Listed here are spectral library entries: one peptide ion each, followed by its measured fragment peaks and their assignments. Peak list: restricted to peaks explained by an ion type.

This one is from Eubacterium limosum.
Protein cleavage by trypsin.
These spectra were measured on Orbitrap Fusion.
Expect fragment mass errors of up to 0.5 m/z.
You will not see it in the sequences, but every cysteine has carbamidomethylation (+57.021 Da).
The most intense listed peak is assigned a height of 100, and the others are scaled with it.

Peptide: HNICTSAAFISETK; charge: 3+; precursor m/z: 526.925
359.28;10.6 <y3-18>
362.86;31.0 <y6^2>
377.38;39.7 <y3>
428.32;84.2 <b8^2>
434.02;19.8 <y8^2>
464.29;55.4 <y4>
465.32;10.6 <y4 13C>
477.47;13.1 <y9^2>
501.98;94.2 <b9^2>
558.45;100.0 <b10^2>
577.36;41.8 <y5>
578.48;13.9 <y5 13C>
602.02;82.9 <b11^2>
664.37;8.9 <y12^2>
717.25;24.7 <b13^2>
724.49;57.5 <y6>
725.51;25.2 <y6 13C>
784.38;17.1 <b7>
795.56;25.1 <y7>
796.53;8.2 <y7 13C>
855.48;31.5 <b8>
856.38;9.1 <b8 13C>
1002.54;9.3 <b9>
Match confidence: near certain

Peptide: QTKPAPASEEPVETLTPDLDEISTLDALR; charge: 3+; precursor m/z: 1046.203
474.21;6.2 <y4>
688.44;9.8 <y6>
729.56;33.1 <y13^2>
775.37;25.8 <y7>
776.51;14.2 <y7 13C>
779.93;8.4 <y14^2>
780.99;17.7 <b15-18^2>
789.85;14.5 <b15^2>
831.62;52.7 <b16-18^2>
840.62;45.6 <b16^2>
888.59;8.2 <y8>
1003.48;9.1 <b19^2 or y28^3>
1017.40;3.9 <y9>
1022.42;7.1 <b10-17>
1132.72;7.4 <y10>
1133.61;5.1 <y10 13C>
1172.62;5.9 <b22-18^2>
1181.70;14.0 <b22^2>
1218.57;3.8 <b12-17>
1306.30;5.6 <y24^2>
1389.97;8.9 <b26^2 or y26^2>
1457.66;100.0 <y13>
1458.63;52.1 <y13 13C>
1481.97;5.6 <b28^2>
1558.74;38.3 <y14>
1559.66;28.4 <y14 13C>
1662.75;8.8 <b16-17>
1663.73;7.5 <b16-17 13C>
1679.71;11.3 <b16>
1680.79;7.8 <b16 13C>
Match confidence: near certain

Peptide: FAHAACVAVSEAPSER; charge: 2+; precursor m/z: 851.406
488.31;30.2 <y4>
498.24;33.1 <b5>
559.27;19.1 <y5>
638.59;15.2 <y12^2>
658.36;17.6 <b6>
688.28;32.0 <y6>
742.37;100.0 <y14^2>
757.33;33.5 <b7>
758.27;15.4 <b7 13C>
775.36;44.9 <y7>
927.42;50.9 <b9>
928.28;16.1 <b9 13C>
945.48;51.5 <y9>
1204.59;26.2 <y11>
1205.56;16.1 <y11 13C>
1214.63;17.5 <b12>
1275.48;55.7 <y12>
1276.46;23.1 <y12 13C>
1346.76;14.2 <y13>
Match confidence: near certain